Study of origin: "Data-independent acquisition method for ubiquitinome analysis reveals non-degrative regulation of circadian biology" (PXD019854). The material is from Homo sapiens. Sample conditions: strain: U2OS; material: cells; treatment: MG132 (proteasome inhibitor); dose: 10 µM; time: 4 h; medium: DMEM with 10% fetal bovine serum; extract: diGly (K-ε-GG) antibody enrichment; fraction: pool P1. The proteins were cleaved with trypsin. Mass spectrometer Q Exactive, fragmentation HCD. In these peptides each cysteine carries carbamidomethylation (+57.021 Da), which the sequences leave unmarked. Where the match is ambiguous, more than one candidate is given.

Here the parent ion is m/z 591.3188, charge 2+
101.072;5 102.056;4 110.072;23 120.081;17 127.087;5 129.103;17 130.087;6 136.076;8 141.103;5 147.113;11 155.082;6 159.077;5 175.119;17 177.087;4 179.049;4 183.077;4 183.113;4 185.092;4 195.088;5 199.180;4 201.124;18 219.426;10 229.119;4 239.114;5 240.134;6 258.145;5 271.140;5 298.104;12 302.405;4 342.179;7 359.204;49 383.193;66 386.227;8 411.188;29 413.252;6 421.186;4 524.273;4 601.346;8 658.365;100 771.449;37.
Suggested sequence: (pyro)-QADIIGK(gg)PSR
Estimated probability: 99%
Alternatives: nothing close
Formula: C50H84N16O17
Theoretical neutral mass: 1180.6200 Da
Intensity explained: 70%
Bond coverage: 7 of 9
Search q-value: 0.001
Protein: Glycerol-3-phosphate phosphatase (PGP, A6NDG6)
Location: 229-238
Neutral mass: 1180.623 Da
Residues whose order the peaks leave open: Q1-A2, P8-S9
Labelled peaks: 101.072 imm(Q), 155.082 a2, 175.119 y1, 183.077 b2, 185.092 internal PS, 201.124 internal DI-CO, 229.119 internal DI, 298.104 b3, 342.179 y3-NH3, 359.204 y3, 383.193 a4, 386.227 y6++, 411.188 b4, 413.252 internal IGK(gg), 524.273 b5, 601.346 y4, 658.365 y5, 771.449 y6